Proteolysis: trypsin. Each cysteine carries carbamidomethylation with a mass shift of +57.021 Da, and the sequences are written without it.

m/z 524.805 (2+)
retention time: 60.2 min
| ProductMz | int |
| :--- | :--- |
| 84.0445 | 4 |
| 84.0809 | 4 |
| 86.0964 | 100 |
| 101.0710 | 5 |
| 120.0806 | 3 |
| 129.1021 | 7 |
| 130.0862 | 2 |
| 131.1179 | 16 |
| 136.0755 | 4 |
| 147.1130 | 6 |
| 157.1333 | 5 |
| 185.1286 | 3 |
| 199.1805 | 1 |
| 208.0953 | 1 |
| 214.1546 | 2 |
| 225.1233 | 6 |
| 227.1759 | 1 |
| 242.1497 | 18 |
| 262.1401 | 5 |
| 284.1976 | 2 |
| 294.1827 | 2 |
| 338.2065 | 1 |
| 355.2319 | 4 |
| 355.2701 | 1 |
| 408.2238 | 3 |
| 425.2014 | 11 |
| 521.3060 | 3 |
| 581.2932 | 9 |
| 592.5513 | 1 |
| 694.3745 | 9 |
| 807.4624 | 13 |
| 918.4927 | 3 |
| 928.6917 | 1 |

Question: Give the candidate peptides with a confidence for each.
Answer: IQLLGVYDK (confident, 99%)

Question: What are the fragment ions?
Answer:
Imm-Q-NH3: 84.0445
Imm-K-NH3: 84.0809
Imm-L/I: 86.0964
Imm-Q: 101.0710
y1-H2O: 129.1021
y1-NH3: 130.0862
Imm-Y: 136.0755
y1: 147.1130
int. LL-CO: 199.1805
a2: 214.1546
b2-NH3: 225.1233
int. LL: 227.1759
b2: 242.1497
y2: 262.1401
int. LLG: 284.1976
b3-NH3: 338.2065
b3: 355.2319
y3: 425.2014
y5: 581.2932
y6: 694.3745
y7: 807.4624
y8-NH3: 918.4927

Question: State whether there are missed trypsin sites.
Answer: No missed cleavages.

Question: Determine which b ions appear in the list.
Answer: b2 and b3.